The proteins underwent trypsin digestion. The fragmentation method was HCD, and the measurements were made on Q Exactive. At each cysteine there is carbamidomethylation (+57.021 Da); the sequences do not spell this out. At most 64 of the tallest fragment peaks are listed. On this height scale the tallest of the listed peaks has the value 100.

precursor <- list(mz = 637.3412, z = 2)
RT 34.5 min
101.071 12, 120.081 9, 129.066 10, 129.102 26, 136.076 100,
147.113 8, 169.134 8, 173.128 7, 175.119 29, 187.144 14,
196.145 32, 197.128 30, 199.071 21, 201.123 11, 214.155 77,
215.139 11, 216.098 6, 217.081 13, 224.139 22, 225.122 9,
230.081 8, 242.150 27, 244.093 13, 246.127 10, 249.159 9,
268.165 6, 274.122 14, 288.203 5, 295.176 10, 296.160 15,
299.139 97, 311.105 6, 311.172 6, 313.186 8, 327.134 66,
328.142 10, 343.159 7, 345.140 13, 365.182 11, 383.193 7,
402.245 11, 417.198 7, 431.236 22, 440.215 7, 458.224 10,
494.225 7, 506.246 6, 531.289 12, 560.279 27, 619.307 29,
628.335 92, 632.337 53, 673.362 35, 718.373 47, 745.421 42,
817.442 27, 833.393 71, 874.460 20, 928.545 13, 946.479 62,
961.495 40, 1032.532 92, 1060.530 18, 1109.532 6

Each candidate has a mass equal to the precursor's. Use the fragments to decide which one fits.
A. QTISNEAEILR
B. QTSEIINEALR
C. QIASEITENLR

Select C (QIASEITENLR). Matched b and y ions per candidate: 2 for A, 2 for B and 11 for C.

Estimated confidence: 99%
Assignments: 628.335 (parent-18^2) | 1032.532 (y9) | 214.155 (a2) | 632.337 (y5) | 745.421 (y6) | 961.495 (y8) | 175.119 (y1) | 242.150 (b2) | 224.139 (b2-18) | 874.460 (y7) | 296.160 (b3-17) | 345.140 (internal TEN) | 101.071 (a1) | 531.289 (y4) | 402.245 (y3) | 295.176 (b3-18) | 225.122 (b2-17) | 313.186 (b3) | 383.193 (b4-17) | 288.203 (y2)
Probably mixed in: LTNEVVSDLER (2+), giving 215.139 (b2) | 458.224 (b4) | 619.307 (y5) | 718.373 (y6) | 817.442 (y7) | 946.479 (y8) | 1060.530 (y9)